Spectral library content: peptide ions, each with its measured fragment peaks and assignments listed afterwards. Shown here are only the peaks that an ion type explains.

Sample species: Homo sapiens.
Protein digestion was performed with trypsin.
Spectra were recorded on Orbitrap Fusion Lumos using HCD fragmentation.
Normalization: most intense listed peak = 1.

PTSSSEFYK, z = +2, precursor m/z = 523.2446
948.43   1.000 [y8]
847.39   0.912 [y7]
829.38   0.103 [y7-H2O]
760.36   0.164 [y6]
673.32   0.126 [y5]
457.24   0.166 [y3]
310.17   0.200 [y2]
199.11   0.305 [b2]
171.11   0.493 [a2]
147.11   0.451 [y1]
136.08   0.474 [Imm-Y]
130.09   0.224 [y1-NH3]
129.10   0.518 [y1-H2O]
120.08   0.353 [Imm-F]
Probability: 99%

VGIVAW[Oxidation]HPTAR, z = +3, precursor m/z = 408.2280
953.49   0.133 [y8]
854.43   0.371 [y7]
837.41   0.038 [y7-NH3]
836.42   0.039 [y7-H2O]
783.39   0.200 [y6]
765.38   0.119 [y6-H2O]
581.32   0.405 [y5]
477.25   0.116 [y8²⁺]
444.26   1.000 [y4]
427.72   0.096 [y7²⁺]
427.23   0.086 [y4-NH3]
426.25   0.045 [y4-H2O]
418.71   0.042 [y7-H2O²⁺]
411.18   0.052 [internal AW[Oxidation]H]
383.19   0.238 [y6-H2O²⁺]
347.20   0.040 [y3]
341.22   0.055 [internal GIVA]
340.14   0.044 [internal W[Oxidation]H]
291.16   0.187 [y5²⁺]
274.12   0.046 [internal AW[Oxidation]]
270.18   0.200 [b3]
222.63   0.043 [y4²⁺]
213.16   0.051 [internal IV]
185.17   0.162 [internal IV-CO]
175.12   0.169 [y1]
173.09   0.076 [internal TA]
171.11   0.193 [internal GI]
157.10   0.086 [b2]
155.08   0.049 [internal TA-H2O]
145.10   0.114 [internal TA-CO]
143.12   0.292 [internal GI-CO]
129.10   0.219 [a2]
Probability: 90%